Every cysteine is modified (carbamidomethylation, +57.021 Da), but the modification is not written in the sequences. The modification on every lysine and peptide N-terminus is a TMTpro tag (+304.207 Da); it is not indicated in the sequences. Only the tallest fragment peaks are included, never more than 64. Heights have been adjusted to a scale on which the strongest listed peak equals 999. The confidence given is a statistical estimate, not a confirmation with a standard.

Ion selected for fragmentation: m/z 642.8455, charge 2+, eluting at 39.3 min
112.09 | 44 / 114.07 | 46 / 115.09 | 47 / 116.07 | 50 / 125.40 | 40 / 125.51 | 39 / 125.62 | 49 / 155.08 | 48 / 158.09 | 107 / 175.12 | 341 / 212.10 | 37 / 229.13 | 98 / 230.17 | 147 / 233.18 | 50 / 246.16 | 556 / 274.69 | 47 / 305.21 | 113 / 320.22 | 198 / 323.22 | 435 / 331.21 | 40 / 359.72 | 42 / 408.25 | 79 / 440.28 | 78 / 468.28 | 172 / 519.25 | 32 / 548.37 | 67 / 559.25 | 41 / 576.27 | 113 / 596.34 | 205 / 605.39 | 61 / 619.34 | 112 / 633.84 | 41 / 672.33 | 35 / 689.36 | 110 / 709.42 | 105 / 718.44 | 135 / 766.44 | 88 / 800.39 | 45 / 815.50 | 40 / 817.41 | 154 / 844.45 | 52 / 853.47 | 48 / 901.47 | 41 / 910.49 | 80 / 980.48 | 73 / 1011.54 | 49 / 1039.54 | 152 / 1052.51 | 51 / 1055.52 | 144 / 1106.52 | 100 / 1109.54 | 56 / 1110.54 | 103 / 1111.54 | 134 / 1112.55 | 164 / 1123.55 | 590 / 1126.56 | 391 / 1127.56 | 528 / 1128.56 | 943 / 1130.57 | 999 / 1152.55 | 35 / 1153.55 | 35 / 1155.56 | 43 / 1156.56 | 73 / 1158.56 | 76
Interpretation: YQLGSGEAR
Conf.: 0.99
Mass error: -2.3 ppm | Matched intensity: 30% | Cleavages seen: 8 of 8 | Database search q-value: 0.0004 | Precursor neutral mass: 1283.676 Da | Order not shown by the fragments: none
Assigned peaks: y1 +R 175.12, y2 +A 246.16, y5 +SGE 519.25, y6 +G 576.27, y7 +L 689.36, y8 +Q 817.41, b1 +Y 468.28, b2 +Q 596.34, b3 +L 709.42, b4 +G 766.44, b5 +S 853.47, b6 +G 910.49, b7 +E 1039.54, y1-NH3 158.09, y2-NH3 229.13, y6-NH3 559.25, y7-NH3 672.33, y8-NH3 800.39, a1 440.28, a7 1011.54, parent-H2O(2+) 633.84, Imm-R-NH3 112.09, intact tag 305.21

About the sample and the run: The origin of the sample is Homo sapiens. The enzyme used for digestion was trypsin. Which instrument and fragmentation? Orbitrap Exploris 480 and HCD.